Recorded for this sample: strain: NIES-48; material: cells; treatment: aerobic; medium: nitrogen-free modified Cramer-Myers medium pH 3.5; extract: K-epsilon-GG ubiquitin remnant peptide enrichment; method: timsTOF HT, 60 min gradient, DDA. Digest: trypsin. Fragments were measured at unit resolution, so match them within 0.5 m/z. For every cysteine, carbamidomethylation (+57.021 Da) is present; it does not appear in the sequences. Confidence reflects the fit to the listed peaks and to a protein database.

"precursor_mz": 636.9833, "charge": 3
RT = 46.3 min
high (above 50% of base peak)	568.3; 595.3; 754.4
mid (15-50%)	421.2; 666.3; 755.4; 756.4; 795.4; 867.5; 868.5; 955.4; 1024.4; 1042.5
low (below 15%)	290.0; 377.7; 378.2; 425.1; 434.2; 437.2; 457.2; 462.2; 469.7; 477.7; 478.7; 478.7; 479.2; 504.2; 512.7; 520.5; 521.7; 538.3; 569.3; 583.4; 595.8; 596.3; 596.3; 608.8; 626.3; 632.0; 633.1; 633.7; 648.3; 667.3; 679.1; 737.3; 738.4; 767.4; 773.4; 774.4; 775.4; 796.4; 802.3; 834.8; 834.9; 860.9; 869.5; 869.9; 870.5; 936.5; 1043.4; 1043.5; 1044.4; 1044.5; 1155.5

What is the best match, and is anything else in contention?
HLAVFWISCEAGTYVR - 0.99

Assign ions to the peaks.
{"437.2": "y3", "538.3": "y4", "595.3": "y5", "666.3": "y6", "795.4": "y7", "955.4": "y8", "1042.5": "y9", "521.7": "y9++", "1155.5": "y10", "421.2": "b4", "568.3": "b5", "754.4": "b6", "377.7": "b6++", "867.5": "b7", "434.2": "b7++", "477.7": "b8++", "648.3": "y6-H2O", "1024.4": "y9-H2O", "512.7": "y9-H2O++", "936.5": "b8-H2O", "569.3": "b5 M+1", "667.3": "y6 M+1", "755.4": "b6 M+1", "796.4": "y7 M+1", "1043.4": "y9 M+1"}

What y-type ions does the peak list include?
y3, y4, y5, y6, y7, y8, y9 and y10.

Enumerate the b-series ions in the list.
b4, b5, b6, b7 and b8.

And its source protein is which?
Cbf5p (Q9LL82), residues 188 to 203.

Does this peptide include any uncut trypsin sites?
The peptide contains none.